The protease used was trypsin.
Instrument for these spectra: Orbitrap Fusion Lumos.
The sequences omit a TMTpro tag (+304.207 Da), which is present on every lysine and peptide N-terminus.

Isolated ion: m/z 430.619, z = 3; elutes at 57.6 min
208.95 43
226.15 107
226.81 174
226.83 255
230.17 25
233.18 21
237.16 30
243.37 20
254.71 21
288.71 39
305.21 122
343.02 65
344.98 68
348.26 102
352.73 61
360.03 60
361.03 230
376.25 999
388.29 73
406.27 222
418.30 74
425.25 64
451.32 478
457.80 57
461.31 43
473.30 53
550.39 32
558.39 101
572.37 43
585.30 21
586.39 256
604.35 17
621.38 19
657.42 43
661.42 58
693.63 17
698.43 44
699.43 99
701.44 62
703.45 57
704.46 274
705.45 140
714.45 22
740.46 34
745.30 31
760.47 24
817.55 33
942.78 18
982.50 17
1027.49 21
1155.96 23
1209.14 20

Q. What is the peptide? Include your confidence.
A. APLAT(-18.01)VK (0.90)

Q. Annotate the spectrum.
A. 451.32 is y1, 550.39 is y2, 704.46 is y4, 352.73 is y4^2+, 817.55 is y5, 457.80 is y6^2+, 376.25 is b1, 473.30 is b2, 586.39 is b3, 657.42 is b4, 740.46 is b5, 348.26 is a1, 558.39 is a3, 305.21 is cleaved tag

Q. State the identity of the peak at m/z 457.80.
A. m/z 457.80 represents y6^2+, namely the last 6 residues (PLATVK), charge 2+.

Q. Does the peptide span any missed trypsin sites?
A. The peptide contains none.

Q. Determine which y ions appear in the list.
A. y1, y2, y4, y5 and y6.

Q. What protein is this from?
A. Trigger factor (tig, Q6MH01), residues 49 to 55.